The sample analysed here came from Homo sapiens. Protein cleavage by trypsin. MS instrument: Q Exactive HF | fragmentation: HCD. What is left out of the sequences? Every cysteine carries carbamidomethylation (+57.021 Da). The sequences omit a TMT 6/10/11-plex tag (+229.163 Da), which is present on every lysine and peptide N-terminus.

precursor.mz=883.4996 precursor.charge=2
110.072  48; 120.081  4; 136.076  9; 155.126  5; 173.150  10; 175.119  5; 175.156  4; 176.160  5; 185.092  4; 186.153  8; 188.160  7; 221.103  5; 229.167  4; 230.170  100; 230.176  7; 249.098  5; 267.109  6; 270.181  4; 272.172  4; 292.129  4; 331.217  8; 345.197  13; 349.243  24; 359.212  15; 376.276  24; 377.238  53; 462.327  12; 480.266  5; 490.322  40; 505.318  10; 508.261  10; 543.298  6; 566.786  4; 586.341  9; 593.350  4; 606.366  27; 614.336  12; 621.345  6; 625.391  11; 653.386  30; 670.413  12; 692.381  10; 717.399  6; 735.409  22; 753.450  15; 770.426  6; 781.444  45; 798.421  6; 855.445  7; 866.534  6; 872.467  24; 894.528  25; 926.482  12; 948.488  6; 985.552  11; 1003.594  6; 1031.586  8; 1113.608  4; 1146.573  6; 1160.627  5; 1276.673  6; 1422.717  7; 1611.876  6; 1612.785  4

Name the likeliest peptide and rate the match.
FLYQLHETEK (0.99)

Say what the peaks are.
230.170 = tag ion; 377.238 = b1; 110.072 = Imm-H; 781.444 = b4; 490.322 = b2; 653.386 = b3; 606.366 = y3; 894.528 = b5; 376.276 = y1; 349.243 = a1; 872.467 = y5; 735.409 = y4; 753.450 = a4; 462.327 = a2; 625.391 = a3; 985.552 = y6; 505.318 = y2; 136.076 = Imm-Y; 1031.586 = b6; 855.445 = y5-NH3; 866.534 = a5; 267.109 = internal HE; 717.399 = y4-H2O; 1276.673 = y8; 1003.594 = a6; 1160.627 = b7; 249.098 = internal HE-H2O; 292.129 = internal YQ; 1113.608 = y7; 120.081 = Imm-F